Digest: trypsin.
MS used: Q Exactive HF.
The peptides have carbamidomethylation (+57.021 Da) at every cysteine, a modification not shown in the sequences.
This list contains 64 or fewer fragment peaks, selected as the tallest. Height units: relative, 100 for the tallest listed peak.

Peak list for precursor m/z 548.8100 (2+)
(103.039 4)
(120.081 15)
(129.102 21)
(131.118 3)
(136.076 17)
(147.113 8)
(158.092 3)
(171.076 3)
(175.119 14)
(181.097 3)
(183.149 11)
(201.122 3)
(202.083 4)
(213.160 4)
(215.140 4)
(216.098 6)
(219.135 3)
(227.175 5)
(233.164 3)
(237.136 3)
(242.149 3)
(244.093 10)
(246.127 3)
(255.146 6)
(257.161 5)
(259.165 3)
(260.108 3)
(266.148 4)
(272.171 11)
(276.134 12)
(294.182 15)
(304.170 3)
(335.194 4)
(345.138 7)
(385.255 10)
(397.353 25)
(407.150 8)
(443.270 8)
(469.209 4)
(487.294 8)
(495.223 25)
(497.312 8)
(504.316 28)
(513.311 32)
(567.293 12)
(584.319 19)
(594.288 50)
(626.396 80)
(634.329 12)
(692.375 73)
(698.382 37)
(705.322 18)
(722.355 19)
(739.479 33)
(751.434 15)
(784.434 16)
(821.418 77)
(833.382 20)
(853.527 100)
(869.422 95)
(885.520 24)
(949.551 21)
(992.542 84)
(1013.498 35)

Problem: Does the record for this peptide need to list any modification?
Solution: Negative.

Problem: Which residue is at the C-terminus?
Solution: R (arginine).

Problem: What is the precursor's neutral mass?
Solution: Using (m/z − 1.00728) × 2, the mass is 1095.605 Da.

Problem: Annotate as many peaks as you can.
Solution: 175.12 is y1 +R; 272.17 is y2 +P; 385.26 is y3 +L; 513.31 is y4 +Q; 257.16 is y4²⁺; 626.40 is y5 +I; 739.48 is y6 +I; 853.53 is y7 +N; 244.09 is b2 +NE; 158.09 is y1-NH3; 255.15 is y2-NH3; 216.10 is a2

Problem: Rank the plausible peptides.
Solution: NENIIQLPR (confidence 0.99)

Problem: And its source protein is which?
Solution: glutamine--tRNA ligase (CHLRE_14g614900v5, A0A2K3CXL9), residues 566 to 574.